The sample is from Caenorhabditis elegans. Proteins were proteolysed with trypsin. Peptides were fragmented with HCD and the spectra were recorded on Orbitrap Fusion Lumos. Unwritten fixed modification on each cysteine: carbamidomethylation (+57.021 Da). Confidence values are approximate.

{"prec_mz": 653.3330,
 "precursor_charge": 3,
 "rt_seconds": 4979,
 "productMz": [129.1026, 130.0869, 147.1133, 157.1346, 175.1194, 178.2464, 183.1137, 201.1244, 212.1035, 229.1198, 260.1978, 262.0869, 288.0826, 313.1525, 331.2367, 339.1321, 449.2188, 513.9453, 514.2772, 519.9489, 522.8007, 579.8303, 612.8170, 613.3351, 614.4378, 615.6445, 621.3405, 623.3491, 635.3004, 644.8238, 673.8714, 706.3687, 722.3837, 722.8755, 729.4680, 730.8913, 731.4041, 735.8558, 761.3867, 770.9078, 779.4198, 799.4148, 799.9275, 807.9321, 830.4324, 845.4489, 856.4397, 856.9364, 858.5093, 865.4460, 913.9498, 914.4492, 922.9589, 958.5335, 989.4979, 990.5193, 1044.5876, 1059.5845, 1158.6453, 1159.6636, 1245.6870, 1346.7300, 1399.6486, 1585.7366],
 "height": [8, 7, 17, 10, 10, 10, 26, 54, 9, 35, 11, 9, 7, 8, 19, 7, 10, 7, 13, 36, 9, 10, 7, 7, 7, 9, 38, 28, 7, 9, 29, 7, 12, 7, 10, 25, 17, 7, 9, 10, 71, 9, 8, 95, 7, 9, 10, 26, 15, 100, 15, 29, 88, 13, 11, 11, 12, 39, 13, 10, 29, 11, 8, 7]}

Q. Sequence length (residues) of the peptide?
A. Residues: 18.

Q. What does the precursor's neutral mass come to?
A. Subtract 1.00728 from the m/z and multiply the result by 3: 1956.977 Da.

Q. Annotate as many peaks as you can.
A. y1+ +K at 147.1133, y2+ +L at 260.1978, y3+ +A at 331.2367, y6+ +RED at 731.4041, y7+ +N at 845.4489, y8+ +L at 958.5335, y9+ +T at 1059.5845, y10+ +V at 1158.6453, y10++ at 579.8303, y11+ +S at 1245.6870, y11++ at 623.3491, y12+ +T at 1346.7300, y12++ at 673.8714, y13++ +N at 730.8913, y14++ +P at 779.4198, y15++ +G at 807.9321, y16++ +N[Deamidated] at 865.4460, y17++ +D at 922.9589, y17+++ at 615.6445, b2+ +LD at 229.1198, y1-H2O+ at 129.1026, y1-NH3+ at 130.0869, y13-NH3++ at 722.3837, y14-NH3++ at 770.9078, y15-NH3++ at 799.4148, y16-H2O++ at 856.4397, y16-NH3++ at 856.9364, y17-H2O++ at 913.9498, y17-NH3++ at 914.4492, a2+ at 201.1244, int(PN) at 212.1035, int(DN[Deamidated]G) at 288.0826, int(PNT) at 313.1525

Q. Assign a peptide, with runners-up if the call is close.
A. LDN[Deamidated]GPNTSVTLNREDALK (0.99)